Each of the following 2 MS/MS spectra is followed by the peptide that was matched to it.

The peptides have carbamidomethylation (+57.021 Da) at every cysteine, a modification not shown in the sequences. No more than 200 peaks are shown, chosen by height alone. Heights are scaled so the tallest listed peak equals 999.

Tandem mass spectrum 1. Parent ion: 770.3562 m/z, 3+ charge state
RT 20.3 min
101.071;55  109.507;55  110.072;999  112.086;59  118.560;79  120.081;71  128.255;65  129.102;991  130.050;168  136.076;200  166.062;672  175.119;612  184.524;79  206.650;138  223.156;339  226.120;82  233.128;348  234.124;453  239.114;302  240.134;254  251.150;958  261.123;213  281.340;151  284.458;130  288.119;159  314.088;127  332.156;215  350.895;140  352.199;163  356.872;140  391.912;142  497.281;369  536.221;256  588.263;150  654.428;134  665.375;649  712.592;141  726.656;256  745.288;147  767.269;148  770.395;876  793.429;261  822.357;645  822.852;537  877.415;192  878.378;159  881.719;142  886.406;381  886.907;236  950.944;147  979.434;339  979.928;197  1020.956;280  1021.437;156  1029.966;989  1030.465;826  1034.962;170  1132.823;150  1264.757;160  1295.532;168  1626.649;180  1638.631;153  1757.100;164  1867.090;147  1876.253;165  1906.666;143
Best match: IHTGEKPYACEECGQAFRR
Confidence: 90%
Alternative assignments: none close
Molecular formula: C97H149N31O31S2 | Bonds covered: 5 of 18 | Neutral mass: 2308.047 Da
Fragment assignments: 101.071 (imm(Q)), 110.072 (imm(H)), 112.086 (imm(R-NH3)), 120.081 (imm(F)), 136.076 (imm(Y)), 175.119 (y1), 223.156 (a2), 233.128 (int. PY-CO), 239.114 (int. HT), 251.150 (b2), 261.123 (int. PY), 288.119 (int. TGE), 352.199 (b3), 822.357 (y13 2+), 822.852 (y13 2+ isotope), 877.415 (y7-NH3), 886.406 (y14 2+), 886.907 (y14 2+ isotope), 979.434 (y16 2+), 979.928 (y16 2+ isotope), 1020.956 (y17-H2O 2+), 1021.437 (y17-NH3 2+), 1029.966 (y17 2+), 1030.465 (y17 2+ isotope), 1295.532 (y10-NH3)

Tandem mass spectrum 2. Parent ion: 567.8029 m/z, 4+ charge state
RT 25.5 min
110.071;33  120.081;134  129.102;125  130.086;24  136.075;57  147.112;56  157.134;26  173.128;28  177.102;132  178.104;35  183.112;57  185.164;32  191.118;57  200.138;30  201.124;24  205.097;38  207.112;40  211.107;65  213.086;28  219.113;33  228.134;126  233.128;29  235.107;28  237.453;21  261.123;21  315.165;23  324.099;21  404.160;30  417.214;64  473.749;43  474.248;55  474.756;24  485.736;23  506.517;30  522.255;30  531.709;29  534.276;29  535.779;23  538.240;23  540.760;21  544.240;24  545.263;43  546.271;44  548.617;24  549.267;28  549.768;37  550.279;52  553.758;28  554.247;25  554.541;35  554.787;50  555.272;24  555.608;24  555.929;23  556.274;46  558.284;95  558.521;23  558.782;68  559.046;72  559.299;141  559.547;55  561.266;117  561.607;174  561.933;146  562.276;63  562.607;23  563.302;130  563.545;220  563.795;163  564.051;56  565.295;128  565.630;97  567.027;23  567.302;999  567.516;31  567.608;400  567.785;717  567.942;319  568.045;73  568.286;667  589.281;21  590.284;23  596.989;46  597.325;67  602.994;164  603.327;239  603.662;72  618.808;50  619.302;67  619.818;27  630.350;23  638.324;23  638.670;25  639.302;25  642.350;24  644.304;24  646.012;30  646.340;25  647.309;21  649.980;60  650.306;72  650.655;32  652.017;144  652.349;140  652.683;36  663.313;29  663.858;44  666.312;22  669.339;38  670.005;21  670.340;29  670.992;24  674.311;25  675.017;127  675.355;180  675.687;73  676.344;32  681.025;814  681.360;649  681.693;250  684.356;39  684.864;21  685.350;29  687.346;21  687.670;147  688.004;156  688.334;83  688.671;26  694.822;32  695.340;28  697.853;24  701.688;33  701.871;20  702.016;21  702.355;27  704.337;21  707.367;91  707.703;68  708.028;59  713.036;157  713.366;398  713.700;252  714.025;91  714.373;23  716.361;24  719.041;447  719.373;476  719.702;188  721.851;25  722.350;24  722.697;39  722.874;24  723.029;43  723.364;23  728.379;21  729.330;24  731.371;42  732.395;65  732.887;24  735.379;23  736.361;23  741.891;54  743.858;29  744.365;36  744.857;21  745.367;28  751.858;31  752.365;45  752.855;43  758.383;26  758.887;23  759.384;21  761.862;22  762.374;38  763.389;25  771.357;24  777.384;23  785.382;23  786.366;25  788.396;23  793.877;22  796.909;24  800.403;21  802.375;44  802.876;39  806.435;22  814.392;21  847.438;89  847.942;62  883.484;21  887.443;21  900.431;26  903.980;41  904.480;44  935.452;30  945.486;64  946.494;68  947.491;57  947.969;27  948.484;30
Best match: LNSFLTEHQRVHTGEKPFK
Confidence: 90%
Alternative assignments: none close
Molecular formula: C102H158N30O29 | Bonds covered: 10 of 18 | Neutral mass: 2267.182 Da
Fragment assignments: 110.071 (imm(H)), 120.081 (imm(F)), 129.102 (y1-H2O), 130.086 (y1-NH3), 147.112 (y1), 200.138 (a2), 211.107 (b2-NH3), 228.134 (b2), 315.165 (b3), 558.284 (b5-NH3), 563.302 (precursor-H2O 4+), 563.545 (precursor-NH3 4+), 563.795 (precursor-NH3 4+ isotope), 564.051 (precursor-NH3 4+ 2nd isotope), 565.295 (y14 3+), 565.630 (y14 3+ isotope), 602.994 (y15 3+), 603.327 (y15 3+ isotope), 603.662 (y15 3+ 2nd isotope), 630.350 (y5-H2O), 652.017 (y16 3+), 652.349 (y16 3+ isotope), 652.683 (y16 3+ 2nd isotope), 663.858 (y11 2+), 681.025 (y17 3+), 681.360 (y17 3+ isotope), 681.693 (y17 3+ 2nd isotope), 708.028 (b18 3+), 719.041 (y18 3+), 719.373 (y18 3+ isotope), 719.702 (y18 3+ 2nd isotope), 722.874 (b12-H2O 2+), 732.395 (y12 2+), 788.396 (y13-NH3 2+), 796.909 (y13 2+), 806.435 (y7), 847.438 (y14 2+), 847.942 (y14 2+ isotope), 903.980 (y15 2+), 904.480 (y15 2+ isotope)

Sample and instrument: Recorded for this sample: run type: standard. The spectra were recorded with HCD fragmentation. Sample: chemically synthesised peptides.